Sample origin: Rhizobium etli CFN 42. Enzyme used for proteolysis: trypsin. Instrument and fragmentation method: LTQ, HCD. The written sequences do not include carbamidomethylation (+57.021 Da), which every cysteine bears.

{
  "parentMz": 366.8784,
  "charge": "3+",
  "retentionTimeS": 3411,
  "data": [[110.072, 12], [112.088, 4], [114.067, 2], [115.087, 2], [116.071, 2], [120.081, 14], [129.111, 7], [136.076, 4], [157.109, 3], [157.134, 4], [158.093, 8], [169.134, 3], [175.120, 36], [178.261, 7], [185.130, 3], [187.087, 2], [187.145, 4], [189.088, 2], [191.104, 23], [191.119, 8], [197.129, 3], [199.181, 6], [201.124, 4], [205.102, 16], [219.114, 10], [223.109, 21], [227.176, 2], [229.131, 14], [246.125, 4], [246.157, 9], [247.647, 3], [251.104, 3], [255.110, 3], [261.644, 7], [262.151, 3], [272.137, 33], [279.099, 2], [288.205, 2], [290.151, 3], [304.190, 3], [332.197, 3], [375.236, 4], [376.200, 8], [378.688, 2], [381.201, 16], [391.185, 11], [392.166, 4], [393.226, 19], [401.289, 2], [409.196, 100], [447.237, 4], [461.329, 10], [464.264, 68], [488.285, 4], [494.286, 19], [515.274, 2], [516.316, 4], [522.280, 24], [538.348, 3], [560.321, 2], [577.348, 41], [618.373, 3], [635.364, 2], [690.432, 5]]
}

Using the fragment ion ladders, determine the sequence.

The precursor at m/z 366.8784, charge 3+, has a neutral mass of 1097.613 Da.

y ladder, starting at 19.018 for water plus a proton, read from the C-terminus:
y1 175.120: +156.102 = R
y2 246.157: +71.037 = A
y3 393.226: +147.069 = F
y4 464.264: +71.038 = A
y5 577.348: +113.084 = L/I
y6 690.432: +113.084 = L/I
Last y ion to whole peptide (MH+): 408.19 = a stretch of undetermined residues

b ions, from the N-terminus, starting at a proton (1.007):
b2 272.137: +271.130 = a gap that could be D + R
b3 409.196: +137.059 = H
b4 522.280: +113.084 = L/I
b5 635.364: +113.084 = L/I

That gives <gap 271.130>HLLAFAR; these steps do not settle the rest. Mass does not tell L from I, so L stands for either.

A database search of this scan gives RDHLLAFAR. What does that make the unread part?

The gap of 271.130 is RD, calculated 271.128.
Whole peptide: calculated 1097.609 Da, measured 1097.613.

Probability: 99%
Marked peaks:
409.196	b3
464.264	y4
577.348	y5
175.120	y1
272.137	b2
522.280	b4
494.286	a4
393.226	y3
205.102	b3^2+
381.201	a3
120.081	Imm-F
229.131	y2-NH3
110.072	Imm-H
391.185	b3-H2O
219.114	AF internal
246.157	y2
158.093	y1-NH3
191.119	AF-CO internal
376.200	y3-NH3
261.644	b4^2+
199.181	LL-CO internal
690.432	y6
447.237	y4-NH3
392.166	b3-NH3
157.134	LA-CO internal
112.088	Imm-R-NH3
185.130	LA internal
290.151	AFA internal
332.197	LAF internal
157.109	y1-H2O
255.110	b2-NH3
560.321	y5-NH3
635.364	b5
227.176	LL internal